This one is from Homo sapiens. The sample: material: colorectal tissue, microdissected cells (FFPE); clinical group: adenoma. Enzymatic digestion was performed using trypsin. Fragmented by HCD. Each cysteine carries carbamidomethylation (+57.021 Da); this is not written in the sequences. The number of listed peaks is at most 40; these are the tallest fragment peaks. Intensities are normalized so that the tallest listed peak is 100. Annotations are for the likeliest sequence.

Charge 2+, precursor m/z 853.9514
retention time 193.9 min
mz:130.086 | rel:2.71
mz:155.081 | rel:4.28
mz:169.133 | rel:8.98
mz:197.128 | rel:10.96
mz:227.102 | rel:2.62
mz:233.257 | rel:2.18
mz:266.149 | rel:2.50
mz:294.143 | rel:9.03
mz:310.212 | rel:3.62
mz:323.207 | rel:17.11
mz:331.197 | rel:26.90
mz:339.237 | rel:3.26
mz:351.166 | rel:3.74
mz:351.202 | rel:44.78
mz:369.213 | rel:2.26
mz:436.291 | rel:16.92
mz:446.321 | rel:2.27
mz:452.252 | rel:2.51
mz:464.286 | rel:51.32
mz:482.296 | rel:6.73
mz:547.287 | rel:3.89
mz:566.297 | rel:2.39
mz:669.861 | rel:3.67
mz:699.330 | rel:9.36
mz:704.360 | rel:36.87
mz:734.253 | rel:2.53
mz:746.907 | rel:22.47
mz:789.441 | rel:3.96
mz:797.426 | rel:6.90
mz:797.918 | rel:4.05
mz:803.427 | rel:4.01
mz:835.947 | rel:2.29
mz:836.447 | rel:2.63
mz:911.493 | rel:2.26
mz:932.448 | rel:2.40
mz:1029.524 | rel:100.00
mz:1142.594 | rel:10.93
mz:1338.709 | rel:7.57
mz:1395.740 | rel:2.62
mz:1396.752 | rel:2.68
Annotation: {"130.086": "y1-NH3", "155.081": "internal PG", "169.133": "internal PV-CO", "197.128": "internal PV", "227.102": "internal PE", "294.143": "b3-H2O", "310.212": "internal PVI", "331.197": "y3", "351.166": "b4-H2O", "351.202": "internal PGPV", "464.286": "internal PGPVI", "547.287": "b6-H2O", "669.861": "y12(2+)", "699.330": "internal PEVPFE", "704.360": "y6", "746.907": "y14(2+)", "797.426": "y15(2+)", "803.427": "y7", "1029.524": "y9", "1142.594": "y10", "1338.709": "y12", "1395.740": "y13", "1396.752": "y13 M+1"}
Top candidate: [Acetyl]-ATPGPVIPEVPFEPSK
Est. probability: 99%
Close rivals: n/a
Cleavages seen: 9 of 15
Taxon: Homo sapiens
Precursor neutral mass: 1705.888 Da
Order taken from the database: P5-V6, P8-E9, P11-E13, P14-K16